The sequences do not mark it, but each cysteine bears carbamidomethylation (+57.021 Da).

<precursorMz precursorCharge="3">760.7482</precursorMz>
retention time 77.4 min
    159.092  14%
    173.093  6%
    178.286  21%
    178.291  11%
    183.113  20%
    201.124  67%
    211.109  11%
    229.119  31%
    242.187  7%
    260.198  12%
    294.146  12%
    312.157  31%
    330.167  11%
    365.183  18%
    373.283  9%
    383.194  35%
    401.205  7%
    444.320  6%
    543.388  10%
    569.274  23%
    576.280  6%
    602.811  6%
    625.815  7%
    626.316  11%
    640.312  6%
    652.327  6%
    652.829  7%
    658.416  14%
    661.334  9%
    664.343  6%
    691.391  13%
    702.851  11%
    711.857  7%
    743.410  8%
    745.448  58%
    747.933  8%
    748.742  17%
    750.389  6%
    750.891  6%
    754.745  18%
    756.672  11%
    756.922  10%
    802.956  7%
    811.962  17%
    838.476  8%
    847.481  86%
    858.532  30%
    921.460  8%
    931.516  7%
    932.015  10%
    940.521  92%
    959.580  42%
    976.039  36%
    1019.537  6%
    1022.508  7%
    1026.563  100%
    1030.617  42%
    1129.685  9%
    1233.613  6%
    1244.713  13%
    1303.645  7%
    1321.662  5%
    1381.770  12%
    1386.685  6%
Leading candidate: EVTAWAQLHDVATLSDVALLK 0.99
PTMs: none; Formula: C103H166N26O32; Calculated mass: 2279.2161 Da; Precursor mass error: +2.9 ppm; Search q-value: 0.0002; Protein: Putative transposase InsL for insertion sequence element IS186A (insL1, P0CF91); Location: 59-79; Organism: Escherichia coli
Fragment matches:
immonium W 159.092
internal TA 173.093
a2 201.124
b2-H2O 211.109
b2 229.119
y2-H2O 242.187
y2 260.198
b3-H2O 312.157
b3 330.167
y3 373.283
b4-H2O 383.194
b4 401.205
y4 444.320
y5 543.388
b5-H2O 569.274
b10++ 576.280
b11++ 625.815
b11++ M+1 626.316
b6-H2O 640.312
b12-H2O++ 652.327
b12-H2O++ M+1 652.829
y6 658.416
b12++ 661.334
y13++ 691.391
b13-H2O++ 702.851
b13++ 711.857
y7 745.448
y14++ 747.933
parent-H2O+++ 754.745
y15-H2O++ 802.956
y15++ 811.962
y16-H2O++ 838.476
y16++ 847.481
y8 858.532
y17-H2O++ 931.516
y17-NH3++ 932.015
y17++ 940.521
y9 959.580
y18++ 976.039
y19++ 1026.563
y10 1030.617
y11 1129.685
y12 1244.713
b12-H2O 1303.645
b12 1321.662
y13 1381.770

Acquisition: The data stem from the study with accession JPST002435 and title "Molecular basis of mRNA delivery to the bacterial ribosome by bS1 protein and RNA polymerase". Organism(s): Escherichia coli. Experimental condition: fraction: peptide SEC fraction 7. The digestion used trypsin. Mass spectrometer: Orbitrap Fusion Lumos. Fragmentation method: HCD.